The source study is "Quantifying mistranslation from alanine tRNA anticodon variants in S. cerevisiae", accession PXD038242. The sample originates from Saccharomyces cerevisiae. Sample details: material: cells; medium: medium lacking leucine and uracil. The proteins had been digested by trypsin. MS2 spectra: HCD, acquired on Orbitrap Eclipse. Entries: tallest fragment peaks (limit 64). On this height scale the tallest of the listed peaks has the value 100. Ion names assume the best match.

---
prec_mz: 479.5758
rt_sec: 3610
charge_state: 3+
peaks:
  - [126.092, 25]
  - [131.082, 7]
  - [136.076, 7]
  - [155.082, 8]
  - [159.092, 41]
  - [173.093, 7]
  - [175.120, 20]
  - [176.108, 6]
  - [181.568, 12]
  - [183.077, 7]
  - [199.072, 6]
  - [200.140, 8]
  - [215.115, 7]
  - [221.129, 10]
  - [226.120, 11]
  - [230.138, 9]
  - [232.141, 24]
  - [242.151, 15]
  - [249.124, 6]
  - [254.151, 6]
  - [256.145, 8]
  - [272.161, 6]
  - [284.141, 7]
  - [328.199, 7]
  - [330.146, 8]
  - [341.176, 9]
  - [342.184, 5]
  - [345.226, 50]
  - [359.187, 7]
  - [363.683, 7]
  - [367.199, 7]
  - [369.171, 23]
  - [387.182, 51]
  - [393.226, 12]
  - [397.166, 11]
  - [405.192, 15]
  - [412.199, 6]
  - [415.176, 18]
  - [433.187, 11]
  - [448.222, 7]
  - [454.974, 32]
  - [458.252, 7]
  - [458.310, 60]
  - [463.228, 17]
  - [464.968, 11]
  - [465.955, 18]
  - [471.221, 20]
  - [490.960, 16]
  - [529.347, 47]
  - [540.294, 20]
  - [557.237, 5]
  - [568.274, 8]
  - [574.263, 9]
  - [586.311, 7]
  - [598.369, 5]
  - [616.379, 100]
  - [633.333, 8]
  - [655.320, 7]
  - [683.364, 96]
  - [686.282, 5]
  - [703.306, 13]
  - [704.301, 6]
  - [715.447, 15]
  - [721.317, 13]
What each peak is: 126.092: imm(K(ac)-NH3) | 159.092: imm(W) | 175.120: y1 | 242.151: b2 | 342.184: y5++ | 369.171: b6-NH3++ | 412.199: int WPQ | 458.252: y3 | 471.221: b4 | 568.274: b5 | 586.311: y4 | 683.364: y5
Match: AK[Acetyl]DNPWPQWPR [98%]
PTMs: acetylation on K2
Formula: C67H93N19O17
Mass error: +4.1 ppm
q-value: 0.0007
Protein match: Glutamate synthase [NADH] (GLT1, Q12680)